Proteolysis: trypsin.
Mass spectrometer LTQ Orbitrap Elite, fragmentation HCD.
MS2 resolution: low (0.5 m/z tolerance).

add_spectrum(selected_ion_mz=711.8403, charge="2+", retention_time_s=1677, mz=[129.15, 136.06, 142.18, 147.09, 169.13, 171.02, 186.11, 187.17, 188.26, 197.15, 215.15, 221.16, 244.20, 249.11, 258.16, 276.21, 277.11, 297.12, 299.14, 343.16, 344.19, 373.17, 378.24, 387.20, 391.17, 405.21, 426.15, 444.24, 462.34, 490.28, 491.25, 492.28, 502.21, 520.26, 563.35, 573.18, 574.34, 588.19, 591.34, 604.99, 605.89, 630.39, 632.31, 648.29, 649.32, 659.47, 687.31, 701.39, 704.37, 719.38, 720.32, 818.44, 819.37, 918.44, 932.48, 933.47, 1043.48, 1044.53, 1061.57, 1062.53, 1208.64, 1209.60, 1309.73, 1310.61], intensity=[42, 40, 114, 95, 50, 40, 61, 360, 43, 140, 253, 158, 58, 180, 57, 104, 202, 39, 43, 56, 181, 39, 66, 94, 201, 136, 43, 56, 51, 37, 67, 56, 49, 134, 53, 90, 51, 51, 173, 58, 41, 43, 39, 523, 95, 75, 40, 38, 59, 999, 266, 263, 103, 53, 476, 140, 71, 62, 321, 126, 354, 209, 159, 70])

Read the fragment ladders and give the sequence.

Since the precursor at m/z 711.8403 has charge 2+, its neutral mass is 1421.666 Da.

For the y series, read from the C-terminus and start from water plus a proton (19.018):
y1 147.09: +128.07 = K/Q
y2 276.21: +129.12 = E
y3 405.21: +129.00 = E
y4 520.26: +115.05 = D
y5 591.34: +71.08 = A
y6 648.29: +56.95 = G
y7 719.38: +71.09 = A
y8 818.44: +99.06 = V
y9 932.48: +114.04 = N
y10 1061.57: +129.09 = E
y11 1208.64: +147.07 = F
y12 1309.73: +101.09 = T
Subtract the last y ion from the whole peptide (MH+): 112.94 = L/I

b series, read from the N-terminus, starting from a proton (1.007):
b2 215.15: +214.14 = a gap, perhaps D + V, or L/I + T
b4 491.25: +276.10 = a gap, perhaps E + F, or E + M(+15.99), or L/I + Y
b6 704.37: +213.12 = a gap, perhaps G + R, or N + V

The matched sequence, ITFENVAGADEEK, has a theoretical mass of 1421.667 Da. Note that the steps do not separate L from I or K from Q.

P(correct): 99%
Peak assignments: y7 at 719.38 | y6 at 648.29 | y9 at 932.48 | a2 at 187.17 | y11 at 1208.64 | y10 at 1061.57 | y7+i at 720.32 | y8 at 818.44 | b2 at 215.15 | y11+i at 1209.60 | b3-18 at 344.19 | y5 at 591.34 | y12 at 1309.73 | b2-18 at 197.15 | y9+i at 933.47 | y3 at 405.21 | y4 at 520.26 | y10+i at 1062.53 | y2 at 276.21 | y8+i at 819.37 | y6+i at 649.32 | y1 at 147.09 | y3-18 at 387.20 | y10-18 at 1043.48 | y12+i at 1310.61 | b4 at 491.25 | b6 at 704.37 | y11^2 at 604.99 | y2-18 at 258.16 | b5-17 at 588.19 | y4-18 at 502.21 | y6-18 at 630.39 | y1-18 at 129.15 | b6-17 at 687.31 | y7-18 at 701.39